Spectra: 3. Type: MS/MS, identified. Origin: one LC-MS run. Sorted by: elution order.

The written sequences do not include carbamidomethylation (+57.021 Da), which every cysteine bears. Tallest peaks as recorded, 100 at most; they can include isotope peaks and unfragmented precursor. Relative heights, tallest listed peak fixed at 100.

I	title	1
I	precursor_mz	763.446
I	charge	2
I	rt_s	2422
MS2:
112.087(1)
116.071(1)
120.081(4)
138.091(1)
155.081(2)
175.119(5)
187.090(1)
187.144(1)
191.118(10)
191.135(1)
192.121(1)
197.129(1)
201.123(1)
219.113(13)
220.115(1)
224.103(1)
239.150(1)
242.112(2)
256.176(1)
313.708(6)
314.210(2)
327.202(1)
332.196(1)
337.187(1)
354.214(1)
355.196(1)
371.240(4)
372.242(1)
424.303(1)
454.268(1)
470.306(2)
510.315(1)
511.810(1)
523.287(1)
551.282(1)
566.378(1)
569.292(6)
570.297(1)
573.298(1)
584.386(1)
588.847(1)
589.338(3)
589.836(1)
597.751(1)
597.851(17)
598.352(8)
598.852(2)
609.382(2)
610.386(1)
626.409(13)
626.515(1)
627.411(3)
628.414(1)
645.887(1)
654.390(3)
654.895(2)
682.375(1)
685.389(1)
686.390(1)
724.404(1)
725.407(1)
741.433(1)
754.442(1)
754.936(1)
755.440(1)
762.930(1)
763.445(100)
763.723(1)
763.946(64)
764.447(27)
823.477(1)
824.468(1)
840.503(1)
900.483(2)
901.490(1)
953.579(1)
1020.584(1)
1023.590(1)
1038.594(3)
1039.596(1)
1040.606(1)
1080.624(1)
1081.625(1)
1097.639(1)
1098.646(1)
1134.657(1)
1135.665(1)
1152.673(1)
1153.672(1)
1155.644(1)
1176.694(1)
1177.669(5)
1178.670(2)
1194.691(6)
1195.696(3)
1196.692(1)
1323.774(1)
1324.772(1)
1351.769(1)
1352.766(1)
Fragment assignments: 763.445 precursor++, 763.946 precursor++ 13C, 764.447 precursor++ 13C2, 597.851 y11++, 626.409 y5+, 219.113 b2+, 191.118 a2+, 598.352 y11++ 13C, 569.292 internal PGSLVD, 1194.691 y11+, 175.119 y1+, 1177.669 y11-NH3+, 120.081 Imm-F, 371.240 y3+, 627.411 y5+ 13C, 1195.696 y11+ 13C, 654.390 y12++, 589.338 y11-NH3++, 609.382 y5-NH3+, 654.895 y12++ 13C, 242.112 internal PGS, 900.483 b9+, 598.852 y11++ 13C2, 1178.670 y11-NH3+ 13C, 155.081 internal PG, 1080.624 y10-NH3+, 589.836 y11-NH3++ 13C, 220.115 b2+ 13C, 355.196 internal LPGS, 332.196 b3+, 724.404 y6-NH3+, 754.442 precursor-H2O++, 570.297 internal PGSLVD 13C, 823.477 y7-NH3+, 1176.694 y11-H2O+, 454.268 internal PGSLV, 645.887 y12-NH3++, 741.433 y6+, 1081.625 y10-NH3+ 13C, 192.121 a2+ 13C, 1155.644 b11+, 1323.774 a13+, 1097.639 y10+, 1196.692 y11+ 13C2, 1023.590 y9-NH3+, 840.503 y7+, 901.490 b9+ 13C, 1324.772 a13+ 13C, 112.087 Imm-R-NH3, 1098.646 y10+ 13C, 1351.769 b13+, 224.103 internal PGS-H2O, 256.176 y2-H2O+, 372.242 y3+ 13C, 953.579 y8+, 201.123 internal SL, 588.847 y11-H2O++, 610.386 y5-NH3+ 13C, 725.407 y6-NH3+ 13C, 197.129 internal PV, 628.414 y5+ 13C2, 573.298 b6+, 511.810 y9-H2O++, 1352.766 b13+ 13C, 510.315 y4-NH3+, 354.214 y3-NH3+
Match: AFLPGSLVDVRPVR
Confidence: confident, 99%

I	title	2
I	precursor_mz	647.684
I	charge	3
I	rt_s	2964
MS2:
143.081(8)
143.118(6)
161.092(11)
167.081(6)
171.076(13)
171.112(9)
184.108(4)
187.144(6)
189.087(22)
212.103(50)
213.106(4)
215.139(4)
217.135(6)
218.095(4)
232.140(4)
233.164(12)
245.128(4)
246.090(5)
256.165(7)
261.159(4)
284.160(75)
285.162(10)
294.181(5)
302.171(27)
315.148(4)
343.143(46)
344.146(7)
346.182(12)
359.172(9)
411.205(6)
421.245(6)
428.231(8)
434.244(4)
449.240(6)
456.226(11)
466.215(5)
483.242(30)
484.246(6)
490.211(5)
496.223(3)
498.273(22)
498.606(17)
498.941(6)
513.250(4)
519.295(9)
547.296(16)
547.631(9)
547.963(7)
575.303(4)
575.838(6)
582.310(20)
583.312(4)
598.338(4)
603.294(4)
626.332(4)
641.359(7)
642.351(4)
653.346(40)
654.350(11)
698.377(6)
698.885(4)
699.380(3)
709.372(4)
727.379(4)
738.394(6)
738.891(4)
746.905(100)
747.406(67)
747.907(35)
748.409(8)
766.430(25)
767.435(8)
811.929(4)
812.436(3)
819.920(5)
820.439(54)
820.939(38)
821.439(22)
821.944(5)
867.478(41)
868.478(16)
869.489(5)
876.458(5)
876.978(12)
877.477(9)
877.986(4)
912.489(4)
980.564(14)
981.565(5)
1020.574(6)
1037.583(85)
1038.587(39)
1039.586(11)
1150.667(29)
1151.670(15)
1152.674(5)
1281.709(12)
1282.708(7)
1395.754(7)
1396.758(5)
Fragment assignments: 746.905 y14++, 1037.583 y10+, 284.160 b3-H2O+, 747.406 y14++ 13C, 820.439 y15++, 212.103 internal PN, 343.143 internal PNM, 867.478 y8+, 653.346 y6+, 1038.587 y10+ 13C, 820.939 y15++ 13C, 747.907 y14++ 13C2, 483.242 y4+, 1150.667 y11+, 302.171 b3+, 766.430 y7+, 821.439 y15++ 13C2, 189.087 b2+, 582.310 y5+, 547.296 y15+++, 868.478 y8+ 13C, 1151.670 y11+ 13C, 980.564 y9+, 171.076 b2-H2O+, 233.164 internal IF-CO, 1281.709 y12+, 346.182 y3+, 876.978 y16++, 1039.586 y10+ 13C2, 456.226 internal PNMI, 161.092 a2+, 654.350 y6+ 13C, 285.162 b3-H2O+ 13C, 547.631 y15+++ 13C, 877.477 y16++ 13C, 359.172 internal FPN, 171.112 internal IG, 519.295 y10++, 767.435 y7+ 13C, 748.409 y14++ 13C3, 1395.754 y13+, 344.146 internal PNM 13C, 641.359 y12++, 1282.708 y12+ 13C, 547.963 y15+++ 13C2, 738.394 y14-NH3++, 698.377 y13++, 143.118 internal IG-CO, 187.144 internal TI-CO, 575.838 y11++, 217.135 internal FP-CO, 484.246 y4+ 13C, 449.240 b4+, 421.245 a4+, 466.215 y4-NH3+, 490.211 internal FPNM, 246.090 internal NM, 981.565 y9+ 13C, 869.489 y8+ 13C2, 1152.674 y11+ 13C2, 821.944 y15++ 13C3, 1396.758 y13+ 13C, 513.250 internal PNMIG, 626.332 internal PNMIGL, 698.885 y13++ 13C, 583.312 y5+ 13C, 738.891 y14-NH3++ 13C, 261.159 internal IF, 184.108 internal PN-CO, 877.986 y16++ 13C2, 218.095 internal NM-CO, 811.929 y15-NH3++, 215.139 internal TI, 232.140 y2+, 245.128 internal FP, 213.106 internal PN 13C, 434.244 y8++, 812.436 y15-NH3++ 13C, 699.380 y13++ 13C2
Match: STIFPNMIGLTIAVHNGR
Confidence: confident, 99%

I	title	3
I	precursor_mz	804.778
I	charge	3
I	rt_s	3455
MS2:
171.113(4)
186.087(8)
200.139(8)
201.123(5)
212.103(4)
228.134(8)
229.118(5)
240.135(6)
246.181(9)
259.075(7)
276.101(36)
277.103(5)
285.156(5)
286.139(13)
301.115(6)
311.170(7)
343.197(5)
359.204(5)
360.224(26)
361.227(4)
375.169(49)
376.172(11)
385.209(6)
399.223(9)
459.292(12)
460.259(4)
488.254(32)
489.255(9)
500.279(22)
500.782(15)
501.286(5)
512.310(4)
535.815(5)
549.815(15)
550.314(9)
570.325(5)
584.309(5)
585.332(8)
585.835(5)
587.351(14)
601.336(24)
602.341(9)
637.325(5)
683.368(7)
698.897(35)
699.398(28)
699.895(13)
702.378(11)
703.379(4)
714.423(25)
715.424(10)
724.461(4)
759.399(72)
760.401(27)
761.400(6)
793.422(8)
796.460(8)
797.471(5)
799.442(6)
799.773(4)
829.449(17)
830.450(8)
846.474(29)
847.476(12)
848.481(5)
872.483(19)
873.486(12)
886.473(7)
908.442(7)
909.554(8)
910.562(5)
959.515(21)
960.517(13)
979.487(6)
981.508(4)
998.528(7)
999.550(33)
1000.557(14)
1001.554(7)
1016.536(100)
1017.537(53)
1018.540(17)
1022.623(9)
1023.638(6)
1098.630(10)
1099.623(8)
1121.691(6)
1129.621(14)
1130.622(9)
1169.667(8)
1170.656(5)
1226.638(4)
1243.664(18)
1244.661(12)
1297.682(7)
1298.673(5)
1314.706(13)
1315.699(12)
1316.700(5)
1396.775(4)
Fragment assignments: 1016.536 y10+, 759.399 y7+, 1017.537 y10+ 13C, 375.169 b3+, 276.101 b2+, 698.897 b12++, 999.550 b8+, 488.254 b4+, 699.398 b12++ 13C, 760.401 y7+ 13C, 360.224 y3+, 714.423 b6+, 601.336 b5+, 500.279 b8++, 959.515 y9+, 872.483 y8+, 1243.664 y12+, 829.449 b7+, 1018.540 y10+ 13C2, 549.815 b9++, 500.782 b8++ 13C, 587.351 y5+, 1129.621 y11+, 1000.557 b8+ 13C, 1314.706 y13+, 699.895 b12++ 13C2, 960.517 y9+ 13C, 286.139 internal DK(+42.01), 1244.661 y12+ 13C, 1315.699 y13+ 13C, 873.486 y8+ 13C, 459.292 y4+, 702.378 y6+, 376.172 b3+ 13C, 1098.630 b9+, 715.424 b6+ 13C, 550.314 b9++ 13C, 602.341 b5+ 13C, 1130.622 y11+ 13C, 399.223 internal LDK(+42.01), 489.255 b4+ 13C, 246.181 y2+, 200.139 internal QV-CO, 830.450 b7+ 13C, 585.332 b10++, 1169.667 b10+, 228.134 internal QV, 186.087 internal AN, 311.170 b3-CH4SO+, 1001.554 b8+ 13C2, 259.075 b2-NH3+, 998.528 y10-H2O+, 1297.682 y13-NH3+, 761.400 y7+ 13C2, 301.115 internal GDQ, 385.209 internal DK(+42.01)V, 570.325 y5-NH3+, 584.309 b5-NH3+, 285.156 internal VAN, 201.123 internal SL, 229.118 internal LD, 585.835 b10++ 13C, 501.286 b8++ 13C2, 343.197 y3-NH3+, 277.103 b2+ 13C, 1316.700 y13+ 13C2, 1396.775 b12+, 512.310 internal LLDK(+42.01), 361.227 y3+ 13C, 212.103 b2-CH4SO+, 1226.638 y12-NH3+, 460.259 a4+, 703.379 y6+ 13C, 171.113 internal VA
Match: M(+15.99)QVILLDK(+42.01)VANLGSLGDQVNVK
Confidence: confident, 99%

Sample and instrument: The sample: method: data-dependent acquisition. Digestion was done with trypsin. The peptide ions were fragmented by HCD.